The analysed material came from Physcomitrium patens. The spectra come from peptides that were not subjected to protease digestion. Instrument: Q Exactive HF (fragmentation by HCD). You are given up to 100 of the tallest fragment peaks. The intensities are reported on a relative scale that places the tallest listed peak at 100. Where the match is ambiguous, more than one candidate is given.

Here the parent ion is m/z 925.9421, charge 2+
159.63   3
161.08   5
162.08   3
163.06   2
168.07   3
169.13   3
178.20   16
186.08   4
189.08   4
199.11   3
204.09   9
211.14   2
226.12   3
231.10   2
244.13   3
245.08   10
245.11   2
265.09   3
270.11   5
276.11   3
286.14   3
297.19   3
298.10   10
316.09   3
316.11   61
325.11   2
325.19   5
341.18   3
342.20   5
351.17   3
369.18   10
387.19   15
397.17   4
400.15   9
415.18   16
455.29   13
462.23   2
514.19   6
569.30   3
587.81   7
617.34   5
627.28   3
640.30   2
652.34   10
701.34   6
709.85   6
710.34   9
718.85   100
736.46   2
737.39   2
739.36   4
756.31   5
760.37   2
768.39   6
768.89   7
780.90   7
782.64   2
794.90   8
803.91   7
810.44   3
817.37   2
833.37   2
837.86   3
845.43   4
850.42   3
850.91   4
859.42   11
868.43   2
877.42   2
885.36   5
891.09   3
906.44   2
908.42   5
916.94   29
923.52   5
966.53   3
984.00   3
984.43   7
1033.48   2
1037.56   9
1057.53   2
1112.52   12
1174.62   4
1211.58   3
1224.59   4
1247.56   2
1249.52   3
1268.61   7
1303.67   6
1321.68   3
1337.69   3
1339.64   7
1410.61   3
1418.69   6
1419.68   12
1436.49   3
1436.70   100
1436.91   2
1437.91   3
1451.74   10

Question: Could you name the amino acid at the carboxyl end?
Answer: Aspartate [D].

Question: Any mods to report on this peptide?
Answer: Modifications to report: none.

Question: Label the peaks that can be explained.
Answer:
  400.15 y3
  514.19 y4
  627.28 y5
  756.31 y6
  885.36 y7
  984.43 y8
  1112.52 y9
  1211.58 y10
  1268.61 y11
  1339.64 y12
  1436.70 y13
  718.85 y13++
  768.39 y14++
  803.91 y15++
  245.08 b2
  316.11 b3
  415.18 b4
  640.30 b7
  739.36 b8
  966.53 b10
  1337.69 b13
  1451.74 b14
  794.90 b15++
  859.42 b16++
  1418.69 y13-H2O
  1419.68 y13-NH3
  709.85 y13-H2O++
  710.34 y13-NH3++
  298.10 b3-H2O
  397.17 b4-H2O
  850.91 b16-NH3++
  387.19 a4
  916.94 p-H2O++
  226.12 internal PAG
  286.14 internal DAV
  325.19 internal VPAG
  768.89 y14++ 13C

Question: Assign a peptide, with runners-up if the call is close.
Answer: {"EDAVPAGVKVEELNHED": "99%"}

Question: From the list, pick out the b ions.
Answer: b2, b3, b4, b7, b8, b10, b13, b14, b15 and b16.